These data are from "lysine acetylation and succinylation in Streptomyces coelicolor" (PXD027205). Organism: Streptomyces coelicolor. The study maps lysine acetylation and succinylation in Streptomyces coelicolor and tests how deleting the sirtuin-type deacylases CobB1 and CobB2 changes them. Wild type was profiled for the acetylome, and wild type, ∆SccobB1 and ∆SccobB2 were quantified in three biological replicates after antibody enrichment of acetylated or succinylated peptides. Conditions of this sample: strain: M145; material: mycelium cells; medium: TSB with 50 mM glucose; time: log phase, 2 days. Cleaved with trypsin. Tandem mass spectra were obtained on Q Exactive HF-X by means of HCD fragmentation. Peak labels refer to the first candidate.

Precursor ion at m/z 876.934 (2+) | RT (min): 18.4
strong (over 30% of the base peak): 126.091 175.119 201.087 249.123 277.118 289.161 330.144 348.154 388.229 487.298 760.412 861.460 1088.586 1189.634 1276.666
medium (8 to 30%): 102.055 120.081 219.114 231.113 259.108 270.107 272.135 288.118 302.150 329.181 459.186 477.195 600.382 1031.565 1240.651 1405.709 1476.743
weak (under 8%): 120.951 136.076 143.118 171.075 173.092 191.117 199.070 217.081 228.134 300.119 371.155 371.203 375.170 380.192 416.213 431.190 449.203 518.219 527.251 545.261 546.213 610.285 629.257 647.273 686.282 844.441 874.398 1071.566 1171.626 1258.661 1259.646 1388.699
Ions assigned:
ion	m/z
a1	102.06
F immonium	120.08
K(ac)-NH3 immonium	126.09
K(ac) immonium	143.12
internal AE-CO	173.09
y1	175.12
internal FA-CO	191.12
internal ES-H2O	199.07
internal AE	201.09
internal ES	217.08
internal FA	219.11
internal GK(+42.01)	228.13
a2	249.12
b2-H2O	259.11
internal AES-H2O	270.11
y2-NH3	272.14
b2	277.12
internal AES	288.12
y2	289.16
internal TGK(+42.01)	329.18
b3-H2O	330.14
b3	348.15
y3-NH3	371.20
internal TC(+57.02)I	375.17
y3	388.23
internal STGK(+42.01)	416.21
a4	449.20
b4-H2O	459.19
b4	477.20
y4	487.30
b5-H2O	546.21
y5	600.38
y6	760.41
y7	861.46
b8-H2O	874.40
y8	1031.57
y9-NH3	1071.57
y9	1088.59
y10-H2O	1171.63
y10	1189.63
y11-H2O	1258.66
y11-NH3	1259.65
y11	1276.67
y12	1405.71
y13	1476.74
Suggested sequence: EFAESTGK(+42.01)TC(+57.02)IVVNR
Certainty: firm
Formula: C74H121N21O26S; Share of listed intensity explained: 91%; Protein: 3-hydroxybutyryl-coA dehydrogenase (SCO5385, Q9K4C6); Organism: Streptomyces coelicolor; Measured neutral mass: 1751.853 Da; Stretches of unproven order: E1-F2